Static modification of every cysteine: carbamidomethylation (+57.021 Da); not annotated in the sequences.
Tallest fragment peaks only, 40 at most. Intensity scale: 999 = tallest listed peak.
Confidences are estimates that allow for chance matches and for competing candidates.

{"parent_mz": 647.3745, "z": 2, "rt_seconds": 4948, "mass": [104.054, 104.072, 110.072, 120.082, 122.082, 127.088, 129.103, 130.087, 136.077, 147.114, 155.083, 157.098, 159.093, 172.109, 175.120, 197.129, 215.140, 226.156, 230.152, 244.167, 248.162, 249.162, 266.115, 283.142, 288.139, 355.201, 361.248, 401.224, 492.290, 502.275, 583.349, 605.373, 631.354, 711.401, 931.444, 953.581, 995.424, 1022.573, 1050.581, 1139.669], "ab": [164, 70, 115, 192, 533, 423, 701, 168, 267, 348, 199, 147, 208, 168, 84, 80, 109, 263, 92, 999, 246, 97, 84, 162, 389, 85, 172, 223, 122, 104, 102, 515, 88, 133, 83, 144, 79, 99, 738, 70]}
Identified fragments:
| m/z | ion |
|---|---|
| 127.088 | a_2 |
| 129.103 | y_1-H2O |
| 130.087 | y_1-NH3 |
| 147.114 | y_1 |
| 155.083 | b_2 |
| 159.093 | imm W |
| 226.156 | y_2-H2O |
| 244.167 | y_2 |
| 355.201 | y_3-H2O |
| 401.224 | int WTL |
| 583.349 | y_5 |
| 711.401 | b_6 |
| 953.581 | y_8 |
| 1050.581 | b_9 |
| 1139.669 | y_9 |
First choice: GPWTLRPLEPK (99%)
PTMs: none | Formula: C61H96N16O15 | Precursor error: +8.0 ppm | Bonds covered: 5 of 10 | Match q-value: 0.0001 | Protein: Transketolase (A0A4D5RYF5) | Protein positions: 284-294 | Protein's organism: Ixodes scapularis | Measured neutral mass: 1292.734 Da

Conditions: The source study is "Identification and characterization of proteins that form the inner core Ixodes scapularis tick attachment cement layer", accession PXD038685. Species listed for the study: Ixodes scapularis and Oryctolagus cuniculus. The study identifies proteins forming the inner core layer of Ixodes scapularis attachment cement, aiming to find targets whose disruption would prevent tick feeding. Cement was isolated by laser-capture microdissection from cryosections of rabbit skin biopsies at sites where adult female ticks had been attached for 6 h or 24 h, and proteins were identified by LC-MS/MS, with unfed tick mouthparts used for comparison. Sample conditions: extract: urea protein extract, trypsin digest. The proteins were cleaved with trypsin. The instrument was Q Exactive HF.